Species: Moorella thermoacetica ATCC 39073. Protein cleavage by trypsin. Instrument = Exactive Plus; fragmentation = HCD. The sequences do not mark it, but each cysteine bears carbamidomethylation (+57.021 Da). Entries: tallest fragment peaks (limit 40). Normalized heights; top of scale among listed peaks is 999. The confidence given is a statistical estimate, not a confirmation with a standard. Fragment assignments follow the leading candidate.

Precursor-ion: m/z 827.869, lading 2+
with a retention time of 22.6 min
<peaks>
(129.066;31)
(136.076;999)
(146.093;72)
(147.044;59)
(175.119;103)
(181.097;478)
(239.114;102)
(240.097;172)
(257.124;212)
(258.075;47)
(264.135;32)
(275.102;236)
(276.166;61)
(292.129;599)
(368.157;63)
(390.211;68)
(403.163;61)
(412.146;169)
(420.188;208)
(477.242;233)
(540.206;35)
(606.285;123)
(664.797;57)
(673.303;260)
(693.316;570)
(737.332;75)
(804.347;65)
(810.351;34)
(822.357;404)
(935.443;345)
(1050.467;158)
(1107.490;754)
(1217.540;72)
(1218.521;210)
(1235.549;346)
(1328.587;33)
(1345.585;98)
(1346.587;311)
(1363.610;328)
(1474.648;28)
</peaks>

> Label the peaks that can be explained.
imm Y	136.076
y1	175.119
int. QQ	257.124
a2	264.135
b2-NH3	275.102
y2	276.166
b2	292.129
y3	390.211
b3-NH3	403.163
b3	420.188
y4	477.242
y5	606.285
y12-H2O(2+)	673.303
y6	693.316
y13-H2O(2+)	737.332
y7-H2O	804.347
y7	822.357
y8	935.443
y9	1050.467
y10	1107.490
y11-H2O	1217.540
y11-NH3	1218.521
y11	1235.549
y12-H2O	1345.585
y12-NH3	1346.587
y12	1363.610
y13-NH3	1474.648

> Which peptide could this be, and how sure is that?
YQQQGDLESESNTR, 99%

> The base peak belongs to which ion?
At m/z 136.076: imm Y, corresponding to the immonium ion of tyrosine.